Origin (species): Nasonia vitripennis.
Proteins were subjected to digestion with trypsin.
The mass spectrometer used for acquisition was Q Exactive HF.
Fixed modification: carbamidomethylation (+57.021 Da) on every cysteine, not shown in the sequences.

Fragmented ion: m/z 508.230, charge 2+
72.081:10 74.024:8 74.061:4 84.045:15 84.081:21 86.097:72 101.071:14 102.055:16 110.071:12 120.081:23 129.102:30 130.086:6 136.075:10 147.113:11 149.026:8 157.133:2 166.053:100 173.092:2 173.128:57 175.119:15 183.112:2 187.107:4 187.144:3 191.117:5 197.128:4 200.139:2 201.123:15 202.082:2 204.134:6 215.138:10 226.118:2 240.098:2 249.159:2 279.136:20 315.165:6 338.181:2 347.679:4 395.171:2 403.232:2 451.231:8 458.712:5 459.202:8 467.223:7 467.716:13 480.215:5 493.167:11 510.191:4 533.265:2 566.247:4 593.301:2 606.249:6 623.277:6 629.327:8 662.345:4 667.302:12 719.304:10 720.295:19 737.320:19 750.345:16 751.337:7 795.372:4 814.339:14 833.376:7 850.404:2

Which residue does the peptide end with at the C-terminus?
M, that is, methionine.

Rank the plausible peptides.
QEHDLNIM[Oxidation] - confident, 99%

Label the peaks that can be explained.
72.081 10 unknown
74.024 8 unknown
74.061 4 unknown
84.045 15 imm(E-H2O)
84.081 21 unknown
86.097 72 imm(L/I)
101.071 14 a_1
102.055 16 imm(E)
110.071 12 imm(H)
120.081 23 unknown
129.102 30 unknown
130.086 6 unknown
136.075 10 unknown
147.113 11 unknown
149.026 8 unknown
157.133 2 unknown
166.053 100 y_1
173.092 2 unknown
173.128 57 unknown
175.119 15 unknown
183.112 2 unknown
187.107 4 unknown
187.144 3 unknown
191.117 5 unknown
197.128 4 unknown
200.139 2 unknown
201.123 15 unknown
202.082 2 unknown
204.134 6 unknown
215.138 10 y_2-CH4SO
226.118 2 unknown
240.098 2 b_2-H2O
249.159 2 unknown
279.136 20 y_2
315.165 6 unknown
338.181 2 unknown
347.679 4 unknown
395.171 2 b_3
403.232 2 unknown
451.231 8 unknown
458.712 5 unknown
459.202 8 unknown
467.223 7 unknown
467.716 13 unknown
480.215 5 unknown
493.167 11 b_4-NH3
510.191 4 b_4
533.265 2 unknown
566.247 4 unknown
593.301 2 unknown
606.249 6 b_5-NH3
623.277 6 b_5
629.327 8 unknown
662.345 4 unknown
667.302 12 unknown
719.304 10 b_6-H2O
720.295 19 b_6-NH3
737.320 19 b_6
750.345 16 unknown
751.337 7 unknown
795.372 4 unknown
814.339 14 unknown
833.376 7 b_7-NH3
850.404 2 b_7

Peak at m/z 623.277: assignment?
Identity of m/z 623.277: b_5 - the first 5 residues (QEHDL), charge 1+.

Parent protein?
Uncharacterized protein (100118565, A0A7M6UW47), residues 675 to 682.